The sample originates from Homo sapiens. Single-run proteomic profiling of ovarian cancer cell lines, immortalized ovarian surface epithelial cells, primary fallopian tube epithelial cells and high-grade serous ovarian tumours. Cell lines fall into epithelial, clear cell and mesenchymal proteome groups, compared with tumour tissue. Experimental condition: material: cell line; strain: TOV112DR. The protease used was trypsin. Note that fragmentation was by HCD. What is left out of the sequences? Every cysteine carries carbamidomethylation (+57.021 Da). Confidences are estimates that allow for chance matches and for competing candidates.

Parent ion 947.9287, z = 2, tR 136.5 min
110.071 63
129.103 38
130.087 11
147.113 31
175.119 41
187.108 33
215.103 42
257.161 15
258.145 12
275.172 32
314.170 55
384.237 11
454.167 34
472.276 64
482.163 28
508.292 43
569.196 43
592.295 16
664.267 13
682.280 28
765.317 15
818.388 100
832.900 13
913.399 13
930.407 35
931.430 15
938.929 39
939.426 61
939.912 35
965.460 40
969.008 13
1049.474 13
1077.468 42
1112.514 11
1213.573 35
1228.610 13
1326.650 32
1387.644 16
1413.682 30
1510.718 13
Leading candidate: DDNHSLTFFPESTEQK, probability 0.99
Elemental formula: C82H119N21O31 | Calculated mass: 1893.8381 Da | Precursor error: +2.5 ppm | Matched intensity: 67% | Bonds covered: 10 of 15 | Protein: Centrosomal protein of 97 kDa (CEP97, Q8IW35) | Location: 496-511 | Organism: Homo sapiens
Identified fragments: 818.388 y7 | 110.071 imm(H) | 939.426 prec-H2O++ M+1 | 569.196 b5 | 1077.468 b9 | 965.460 y8 | 938.929 prec-H2O++ | 129.103 y1-H2O | 1213.573 y10 | 930.407 b8 | 454.167 a4 | 1326.650 y11 | 275.172 y2 | 147.113 y1 | 1413.682 y12 | 682.280 b6 | 482.163 b4 | 592.295 y5 | 257.161 y2-H2O | 765.317 b7-H2O | 664.267 b6-H2O | 832.900 y14++ | 1049.474 a9 | 258.145 y2-NH3 | 1112.514 y9 | 130.087 y1-NH3